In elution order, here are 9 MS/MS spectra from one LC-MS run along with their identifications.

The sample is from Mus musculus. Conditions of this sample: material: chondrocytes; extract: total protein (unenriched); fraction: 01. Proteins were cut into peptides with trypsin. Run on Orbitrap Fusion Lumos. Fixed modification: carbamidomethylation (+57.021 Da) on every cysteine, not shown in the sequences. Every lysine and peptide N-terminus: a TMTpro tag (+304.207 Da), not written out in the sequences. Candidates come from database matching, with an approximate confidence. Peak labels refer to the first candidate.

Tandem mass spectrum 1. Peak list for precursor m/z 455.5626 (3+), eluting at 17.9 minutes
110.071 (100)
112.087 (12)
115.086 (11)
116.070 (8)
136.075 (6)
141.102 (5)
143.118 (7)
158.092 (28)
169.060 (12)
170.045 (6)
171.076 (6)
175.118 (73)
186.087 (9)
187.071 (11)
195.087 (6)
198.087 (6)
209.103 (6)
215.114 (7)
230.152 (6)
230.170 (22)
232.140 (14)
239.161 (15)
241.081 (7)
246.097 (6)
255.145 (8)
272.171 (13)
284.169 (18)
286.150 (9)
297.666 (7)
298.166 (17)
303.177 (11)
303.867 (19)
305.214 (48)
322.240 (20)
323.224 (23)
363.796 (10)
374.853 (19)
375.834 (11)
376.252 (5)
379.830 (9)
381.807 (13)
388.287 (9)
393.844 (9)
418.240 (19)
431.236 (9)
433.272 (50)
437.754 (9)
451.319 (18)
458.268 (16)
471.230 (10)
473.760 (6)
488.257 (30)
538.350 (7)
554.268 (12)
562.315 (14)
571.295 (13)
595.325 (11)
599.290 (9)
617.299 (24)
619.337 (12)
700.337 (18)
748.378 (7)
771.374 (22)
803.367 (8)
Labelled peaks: 175.118 y1 +R | 303.177 y3 +GA | 431.236 y4 +Q | 488.257 y5 +G | 617.299 y6 +E | 803.367 y8 +GE | 433.272 b1 +Q | 562.315 b2 +E | 619.337 b3 +G | 748.378 b4 +E | 158.092 y1-NH3 | 286.150 y3-NH3 | 471.230 y5-NH3 | 599.290 y6-H2O | 112.087 immonium R-NH3 | 305.214 whole tag
Leading candidate: QEGEEGQGAR, very strong
Calculated mass: 1363.6653 Da
Error: +0.5 ppm
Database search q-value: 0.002
Taxon: Mus musculus
Residues whose order the peaks leave open: G8-A9

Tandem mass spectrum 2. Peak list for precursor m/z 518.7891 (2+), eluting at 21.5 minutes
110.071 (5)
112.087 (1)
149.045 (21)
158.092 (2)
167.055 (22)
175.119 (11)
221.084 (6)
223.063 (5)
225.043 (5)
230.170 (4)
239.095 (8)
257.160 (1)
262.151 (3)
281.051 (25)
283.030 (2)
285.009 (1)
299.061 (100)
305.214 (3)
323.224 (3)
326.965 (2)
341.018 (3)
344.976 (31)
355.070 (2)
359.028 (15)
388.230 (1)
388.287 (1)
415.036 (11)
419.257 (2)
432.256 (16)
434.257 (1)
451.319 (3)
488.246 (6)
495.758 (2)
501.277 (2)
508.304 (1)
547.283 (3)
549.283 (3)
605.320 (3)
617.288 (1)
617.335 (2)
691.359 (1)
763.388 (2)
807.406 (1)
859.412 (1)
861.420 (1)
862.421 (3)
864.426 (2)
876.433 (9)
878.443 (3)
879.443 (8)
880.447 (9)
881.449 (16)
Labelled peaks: 175.119 y1 +R | 432.256 y4 +GTV | 547.283 y5 +D | 419.257 b1 +N | 605.320 b3 +AD | 763.388 b5 +GT | 158.092 y1-NH3 | 257.160 y2-NH3 | 112.087 immonium R-NH3 | 305.214 whole tag
Leading candidate: NADGTVR, strong
Calculated mass: 1035.5634 Da
Error: +0.3 ppm
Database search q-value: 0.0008
Taxon: Mus musculus
Residues whose order the peaks leave open: G4-T5

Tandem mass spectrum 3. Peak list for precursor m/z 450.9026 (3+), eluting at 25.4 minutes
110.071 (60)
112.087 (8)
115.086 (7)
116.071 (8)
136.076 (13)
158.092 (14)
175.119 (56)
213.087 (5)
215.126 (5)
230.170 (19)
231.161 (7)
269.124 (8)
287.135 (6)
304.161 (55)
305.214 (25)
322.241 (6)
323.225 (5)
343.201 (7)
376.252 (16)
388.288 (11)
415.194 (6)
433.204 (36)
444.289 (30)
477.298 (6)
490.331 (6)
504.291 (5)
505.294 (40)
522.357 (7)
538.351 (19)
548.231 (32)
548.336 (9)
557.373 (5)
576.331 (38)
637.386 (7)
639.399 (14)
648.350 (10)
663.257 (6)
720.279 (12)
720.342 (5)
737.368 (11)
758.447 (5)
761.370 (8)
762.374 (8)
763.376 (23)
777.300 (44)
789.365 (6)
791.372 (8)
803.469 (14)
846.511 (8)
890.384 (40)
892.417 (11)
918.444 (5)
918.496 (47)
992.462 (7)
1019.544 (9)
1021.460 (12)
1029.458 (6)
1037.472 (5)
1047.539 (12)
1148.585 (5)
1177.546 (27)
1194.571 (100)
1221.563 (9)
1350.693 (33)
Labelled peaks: 175.119 y1 +R | 304.161 y2 +E | 433.204 y3 +E | 548.231 y4 +D | 663.257 y5 +D | 720.279 y6 +G | 777.300 y7 +G | 890.384 y8 +L | 231.161 b1 2+ +R | 803.469 b5 | 918.496 b6 +D | 1047.539 b7 +E | 158.092 y1-NH3 | 287.135 y2-NH3 | 415.194 y3-H2O | 557.373 b2-NH3 | 1019.544 a7 | 1350.693 precursor | 112.087 immonium R-NH3 | 305.214 whole tag
Leading candidate: RLGGDDEER, very strong
Calculated mass: 1349.6860 Da
Error: -0.0 ppm
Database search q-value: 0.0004
Taxon: Mus musculus
Residues whose order the peaks leave open: none

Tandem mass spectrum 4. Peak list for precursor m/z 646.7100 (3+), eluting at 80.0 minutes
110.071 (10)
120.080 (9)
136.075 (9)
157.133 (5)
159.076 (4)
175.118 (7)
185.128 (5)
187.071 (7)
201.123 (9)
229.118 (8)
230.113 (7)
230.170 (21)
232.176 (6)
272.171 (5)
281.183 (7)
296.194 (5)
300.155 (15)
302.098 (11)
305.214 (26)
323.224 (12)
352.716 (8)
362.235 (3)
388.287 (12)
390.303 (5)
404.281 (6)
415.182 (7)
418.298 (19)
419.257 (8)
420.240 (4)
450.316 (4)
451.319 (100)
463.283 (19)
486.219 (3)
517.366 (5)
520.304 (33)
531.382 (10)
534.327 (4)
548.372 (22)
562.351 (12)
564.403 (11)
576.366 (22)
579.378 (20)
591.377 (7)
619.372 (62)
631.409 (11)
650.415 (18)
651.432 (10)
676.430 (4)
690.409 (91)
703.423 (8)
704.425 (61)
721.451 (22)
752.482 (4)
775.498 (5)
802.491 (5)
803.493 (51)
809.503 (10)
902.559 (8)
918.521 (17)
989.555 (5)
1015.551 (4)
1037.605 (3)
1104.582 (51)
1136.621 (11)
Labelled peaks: 451.319 y1 +K | 579.378 y2 +Q | 650.415 y3 +A | 721.451 y4 +A | 419.257 b1 +N | 520.304 b2 +T | 619.372 b3 +V | 690.409 b4 +A | 803.493 b5 +L | 918.521 b6 +D | 989.555 b7 +A | 1104.582 b8 +D | 562.351 y2-NH3 | 704.425 y4-NH3 | 352.716 y4-NH3 2+ | 591.377 a3 | 775.498 a5 | 157.133 int AL-CO | 159.076 int DA-CO | 185.128 int AL | 187.071 int DA | 201.123 int TV | 229.118 int LD | 300.155 int ALD | 302.098 int DAD | 415.182 int LDAD | 305.214 whole tag
Leading candidate: NTVALDADIAAQK, very strong
Calculated mass: 1937.1079 Da
Error: +0.1 ppm
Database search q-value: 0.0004
Taxon: Mus musculus
Residues whose order the peaks leave open: none
Looks chimeric with: GTIQVVTQGTSLK (3+), giving 463.283 b2 | 564.403 y2 | 576.366 b3 | 651.432 y3 | 752.482 y4 | 809.503 y5 | 902.559 b6

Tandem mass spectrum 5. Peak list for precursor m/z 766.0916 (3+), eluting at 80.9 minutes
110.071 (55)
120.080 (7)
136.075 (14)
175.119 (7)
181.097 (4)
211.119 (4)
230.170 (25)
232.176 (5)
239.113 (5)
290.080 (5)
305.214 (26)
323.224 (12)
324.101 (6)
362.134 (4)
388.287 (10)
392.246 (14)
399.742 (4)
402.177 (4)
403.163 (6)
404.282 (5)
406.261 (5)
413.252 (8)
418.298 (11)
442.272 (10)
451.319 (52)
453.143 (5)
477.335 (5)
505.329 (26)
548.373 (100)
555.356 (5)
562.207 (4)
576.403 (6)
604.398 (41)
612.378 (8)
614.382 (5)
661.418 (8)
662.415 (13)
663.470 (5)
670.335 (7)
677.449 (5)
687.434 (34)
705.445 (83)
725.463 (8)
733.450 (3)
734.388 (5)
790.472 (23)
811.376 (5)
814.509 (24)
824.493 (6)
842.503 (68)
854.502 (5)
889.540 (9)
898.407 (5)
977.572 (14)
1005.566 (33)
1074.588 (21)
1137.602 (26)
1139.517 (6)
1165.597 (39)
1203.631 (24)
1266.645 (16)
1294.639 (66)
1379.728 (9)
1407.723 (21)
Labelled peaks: 451.319 y1 +K | 548.373 y2 +P | 662.415 y3 +N | 733.450 y4 +A | 790.472 y5 +G | 889.540 y6 +V | 392.246 b1 +S | 505.329 b2 +L | 604.398 b3 +V | 705.445 b4 +T | 842.503 b5 +H | 1005.566 b6 +Y | 1165.597 b7 +C | 1294.639 b8 +E | 1407.723 b9 +L | 687.434 b4-H2O | 824.493 b5-H2O | 477.335 a2 | 576.403 a3 | 677.449 a4 | 814.509 a5 | 977.572 a6 | 1137.602 a7 | 1266.645 a8 | 1379.728 a9 | 211.119 int TH-CO | 239.113 int TH | 290.080 int CE | 324.101 int YC | 402.177 int THY | 403.163 int CEL | 453.143 int YCE | 562.207 int THYC | 110.071 immonium H | 136.075 immonium Y | 305.214 whole tag
Leading candidate: SLVTHYCELVGANPK, very strong
Calculated mass: 2295.2542 Da
Error: -0.5 ppm
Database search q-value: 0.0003
Taxon: Mus musculus
Residues whose order the peaks leave open: none

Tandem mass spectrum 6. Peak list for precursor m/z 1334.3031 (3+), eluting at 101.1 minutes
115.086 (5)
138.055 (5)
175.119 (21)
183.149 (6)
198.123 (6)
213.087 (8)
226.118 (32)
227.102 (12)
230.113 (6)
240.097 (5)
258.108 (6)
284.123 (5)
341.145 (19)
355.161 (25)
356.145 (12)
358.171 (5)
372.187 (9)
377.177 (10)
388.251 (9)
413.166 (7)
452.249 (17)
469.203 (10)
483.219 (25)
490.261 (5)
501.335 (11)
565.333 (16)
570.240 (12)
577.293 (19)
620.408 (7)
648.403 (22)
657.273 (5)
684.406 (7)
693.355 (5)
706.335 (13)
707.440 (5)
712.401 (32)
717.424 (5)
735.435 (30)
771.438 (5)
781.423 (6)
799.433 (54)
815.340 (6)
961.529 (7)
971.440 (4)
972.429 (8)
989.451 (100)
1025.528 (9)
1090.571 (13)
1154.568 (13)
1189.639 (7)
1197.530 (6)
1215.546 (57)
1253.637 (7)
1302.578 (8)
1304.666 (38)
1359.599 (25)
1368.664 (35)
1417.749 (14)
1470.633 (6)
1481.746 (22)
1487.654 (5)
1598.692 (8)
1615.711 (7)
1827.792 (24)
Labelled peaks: 175.119 y1 +R | 377.177 y3 +SD | 490.261 y4 +L | 577.293 y5 +S | 706.335 y6 +E | 989.451 y9 +PGE | 1215.546 y11 +PE | 1302.578 y12 +S | 1359.599 y13 +G | 1487.654 y14 +Q | 1615.711 y15 +Q | 1827.792 y17 +PD | 452.249 b1 +M[Oxidation] | 565.333 b2 +L | 712.401 b3 +F | 799.433 b4 +S | 1025.528 b6 +PE | 1154.568 b7 +E | 1253.637 b8 +V | 1368.664 b9 +D | 1481.746 b10 +L | 971.440 y9-H2O | 972.429 y9-NH3 | 1197.530 y11-H2O | 1470.633 y14-NH3 | 1598.692 y15-NH3 | 501.335 b2-CH4SO | 648.403 b3-CH4SO | 735.435 b4-CH4SO | 781.423 b4-H2O | 961.529 b6-CH4SO | 1090.571 b7-CH4SO | 1189.639 b8-CH4SO | 1304.666 b9-CH4SO | 1417.749 b10-CH4SO | 684.406 a3 | 771.438 a4 | 198.123 int PQ-CO | 213.087 int PD | 226.118 int PQ | 227.102 int PE | 230.113 int QE-CO | 240.097 int QE-H2O | 258.108 int QE | 284.123 int EPG | 341.145 int PDQ | 355.161 int PQE | 356.145 int PEE | 413.166 int EPGE | 469.203 int PDQQ | 483.219 int PQEQ | 570.240 int PEEVD | 693.355 int PQEQPL
Leading candidate: M[Oxidation]LFSPEEVDLPQEQPLPDQQGSPEPGEESLSDR, very strong
Calculated mass: 3999.8856 Da
Error: +0.5 ppm
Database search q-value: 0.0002
Taxon: Mus musculus
Residues whose order the peaks leave open: P5-E6, P11-L16, P17-D18, P23-E24, P25-E27, S31-D32

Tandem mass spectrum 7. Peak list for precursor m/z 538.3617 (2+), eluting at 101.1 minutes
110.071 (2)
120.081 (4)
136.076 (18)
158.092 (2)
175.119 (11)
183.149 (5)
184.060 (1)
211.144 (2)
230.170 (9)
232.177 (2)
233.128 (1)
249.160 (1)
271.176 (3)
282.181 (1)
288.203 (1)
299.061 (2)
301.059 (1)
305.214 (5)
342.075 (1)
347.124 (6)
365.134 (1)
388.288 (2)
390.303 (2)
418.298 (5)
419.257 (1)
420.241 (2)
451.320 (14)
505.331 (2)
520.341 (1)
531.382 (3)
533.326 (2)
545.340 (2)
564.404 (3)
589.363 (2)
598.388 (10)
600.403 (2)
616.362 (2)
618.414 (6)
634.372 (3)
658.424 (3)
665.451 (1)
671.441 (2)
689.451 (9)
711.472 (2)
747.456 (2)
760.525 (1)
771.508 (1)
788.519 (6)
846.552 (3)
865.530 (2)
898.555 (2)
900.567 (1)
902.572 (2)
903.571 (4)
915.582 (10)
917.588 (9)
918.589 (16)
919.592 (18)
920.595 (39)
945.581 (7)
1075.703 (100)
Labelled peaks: 175.119 y1 +R | 288.203 y2 +L | 545.340 y5 +SAV | 658.424 y6 +L | 418.298 b1 +L | 531.382 b2 +L | 618.414 b3 +S | 689.451 b4 +A | 788.519 b5 +V | 158.092 y1-NH3 | 271.176 y2-NH3 | 600.403 b3-H2O | 671.441 b4-H2O | 390.303 a1 | 760.525 a5 | 305.214 whole tag
Leading candidate: LLSAVLR, strong / IISAVLR, very weak
Calculated mass: 1074.7086 Da
Error: +0.3 ppm
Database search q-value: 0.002
Residues whose order the peaks leave open: none

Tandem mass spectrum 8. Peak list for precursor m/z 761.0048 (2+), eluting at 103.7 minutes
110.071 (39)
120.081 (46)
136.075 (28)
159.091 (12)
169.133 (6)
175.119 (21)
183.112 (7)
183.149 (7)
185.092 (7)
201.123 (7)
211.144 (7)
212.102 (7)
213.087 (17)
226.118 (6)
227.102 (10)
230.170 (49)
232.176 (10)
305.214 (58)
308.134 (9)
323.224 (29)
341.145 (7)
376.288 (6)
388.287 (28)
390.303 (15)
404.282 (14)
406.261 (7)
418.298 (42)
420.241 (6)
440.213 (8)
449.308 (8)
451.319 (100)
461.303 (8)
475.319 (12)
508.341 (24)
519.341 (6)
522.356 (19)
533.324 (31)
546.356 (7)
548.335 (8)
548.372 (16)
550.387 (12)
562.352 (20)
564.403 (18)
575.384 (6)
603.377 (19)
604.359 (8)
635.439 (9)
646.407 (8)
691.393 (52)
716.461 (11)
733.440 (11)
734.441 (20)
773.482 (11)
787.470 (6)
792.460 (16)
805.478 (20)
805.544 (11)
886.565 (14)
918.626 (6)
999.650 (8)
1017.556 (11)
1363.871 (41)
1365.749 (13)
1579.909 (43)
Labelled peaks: 451.319 y1 +K | 522.356 y2 +A | 635.439 y3 +L | 805.544 y5 +GL | 918.626 y6 +L | 418.298 b1 +L | 475.319 b2 +G | 603.377 b3 +Q | 716.461 b4 +L | 773.482 b5 +G | 886.565 b6 +L | 999.650 b7 +L | 390.303 a1 | 575.384 a3 | 305.214 whole tag
Leading candidate: LGQLGLLAK, very strong
Calculated mass: 1519.9947 Da
Error: +0.2 ppm
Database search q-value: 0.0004
Taxon: Mus musculus
Residues whose order the peaks leave open: none

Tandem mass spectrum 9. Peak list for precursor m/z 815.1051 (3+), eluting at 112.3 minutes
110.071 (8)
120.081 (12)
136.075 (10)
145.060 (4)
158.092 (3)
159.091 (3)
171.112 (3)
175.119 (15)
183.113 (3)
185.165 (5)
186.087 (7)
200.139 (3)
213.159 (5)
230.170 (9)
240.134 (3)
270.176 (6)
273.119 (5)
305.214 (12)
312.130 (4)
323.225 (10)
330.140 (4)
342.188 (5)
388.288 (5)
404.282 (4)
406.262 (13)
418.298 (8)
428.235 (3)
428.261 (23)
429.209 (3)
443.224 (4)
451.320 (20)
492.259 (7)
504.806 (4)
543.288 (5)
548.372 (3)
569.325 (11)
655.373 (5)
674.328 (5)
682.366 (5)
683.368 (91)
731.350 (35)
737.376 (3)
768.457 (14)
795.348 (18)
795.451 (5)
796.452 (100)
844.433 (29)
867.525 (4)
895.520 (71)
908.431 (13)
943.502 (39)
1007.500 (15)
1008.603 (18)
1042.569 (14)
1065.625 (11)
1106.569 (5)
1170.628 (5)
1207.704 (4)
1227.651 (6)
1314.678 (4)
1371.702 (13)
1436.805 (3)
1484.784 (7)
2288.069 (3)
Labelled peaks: 175.119 y1 +R | 492.259 y4 +M[Oxidation]GL | 795.348 y7 +GMD | 908.431 y8 +L | 1007.500 y9 +V | 1106.569 y10 +V | 406.262 b1 +T | 569.325 b2 +Y | 683.368 b3 +N | 796.452 b4 +I | 895.520 b5 +V | 1008.603 b6 +L | 1065.625 b7 +G | 1436.805 b11 | 158.092 y1-NH3 | 428.261 y4-CH4SO | 543.288 y5-CH4SO | 674.328 y6-CH4SO | 731.350 y7-CH4SO | 844.433 y8-CH4SO | 943.502 y9-CH4SO | 1042.569 y10-CH4SO | 1170.628 y11-CH4SO | 1227.651 y12-CH4SO | 1314.678 y13-CH4SO | 1371.702 y14-CH4SO | 1484.784 y15-CH4SO | 655.373 a3 | 768.457 a4 | 867.525 a5 | 145.060 int GS | 171.112 int LG | 185.165 int IV-CO | 186.087 int GQ | 213.159 int IV | 273.119 int SGQ | 330.140 int GSGQ | 136.075 immonium Y | 305.214 whole tag
Leading candidate: TYNIVLGSGQVVLGMDM[Oxidation]GLR, very strong
Calculated mass: 2442.2935 Da
Error: -0.0 ppm
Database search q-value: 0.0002
Taxon: Mus musculus
Residues whose order the peaks leave open: S8-Q10, G14-D16, M17-L19